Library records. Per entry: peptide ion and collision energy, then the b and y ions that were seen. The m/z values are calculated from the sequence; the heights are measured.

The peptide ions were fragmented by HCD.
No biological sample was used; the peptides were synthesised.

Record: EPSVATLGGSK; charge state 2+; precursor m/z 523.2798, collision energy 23
mz 633.357 intens 100 = y7; mz 562.320 intens 41 = y6; mz 348.188 intens 16 = y4; mz 819.457 intens 16 = y9; mz 461.272 intens 14 = y5
mz 410.232 intens 13 = y9^2+; mz 732.425 intens 6 = y8; mz 458.759 intens 5 = y10^2+; mz 291.166 intens 2 = y3; mz 366.716 intens 2 = y8^2+
mz 147.113 intens 2 = y1; mz 234.145 intens 1 = y2; mz 227.103 intens 1 = b2; mz 413.203 intens 1 = b4

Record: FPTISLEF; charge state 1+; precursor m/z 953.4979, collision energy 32
mz 346.176 intens 100 = b3; mz 245.128 intens 52 = b2; mz 546.292 intens 28 = b5; mz 459.260 intens 21 = b4; mz 788.419 intens 16 = b7
mz 659.376 intens 11 = b6; mz 806.429 intens 10 = y7; mz 295.129 intens 6 = y2; mz 166.086 intens 2 = y1; mz 408.213 intens 2 = y3

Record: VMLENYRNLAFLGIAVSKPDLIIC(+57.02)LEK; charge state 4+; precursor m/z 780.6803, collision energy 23
mz 828.474 intens 100 = y15^2+; mz 743.421 intens 52 = y13^2+; mz 963.868 intens 37 = y25^3+; mz 676.345 intens 34 = b11^2+; mz 231.116 intens 31 = b2
mz 958.550 intens 27 = y17^2+; mz 602.811 intens 26 = b10^2+; mz 799.963 intens 24 = y14^2+; mz 761.398 intens 24 = b13^2+; mz 885.016 intens 21 = y16^2+
mz 707.902 intens 18 = y12^2+; mz 567.292 intens 17 = b9^2+; mz 662.354 intens 15 = y5; mz 732.887 intens 13 = b12^2+; mz 658.368 intens 12 = y11^2+
mz 1204.614 intens 11 = b10; mz 994.068 intens 11 = y18^2+; mz 1007.549 intens 9 = y26^3+; mz 906.450 intens 8 = b7; mz 946.509 intens 8 = b17^2+
mz 1351.683 intens 8 = b11; mz 344.200 intens 7 = b3; mz 614.852 intens 7 = y10^2+; mz 147.113 intens 7 = y1; mz 817.940 intens 6 = b14^2+
mz 820.122 intens 6 = b22^3+; mz 510.750 intens 5 = b8^2+; mz 639.369 intens 4 = y17^3+

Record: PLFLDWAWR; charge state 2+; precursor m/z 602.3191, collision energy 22
mz 993.494 intens 100 = y7; mz 211.144 intens 51 = b2; mz 846.426 intens 31 = y6; mz 733.342 intens 28 = y5; mz 358.213 intens 25 = b3
mz 618.315 intens 21 = y4; mz 1106.578 intens 16 = y8; mz 586.324 intens 16 = b5; mz 471.297 intens 10 = b4; mz 361.198 intens 7 = y2
mz 432.235 intens 6 = y3; mz 497.251 intens 4 = y7^2+; mz 843.440 intens 4 = b7; mz 175.119 intens 4 = y1; mz 1029.519 intens 3 = b8
mz 553.793 intens 2 = y8^2+; mz 772.403 intens 2 = b6; mz 423.716 intens 1 = y6^2+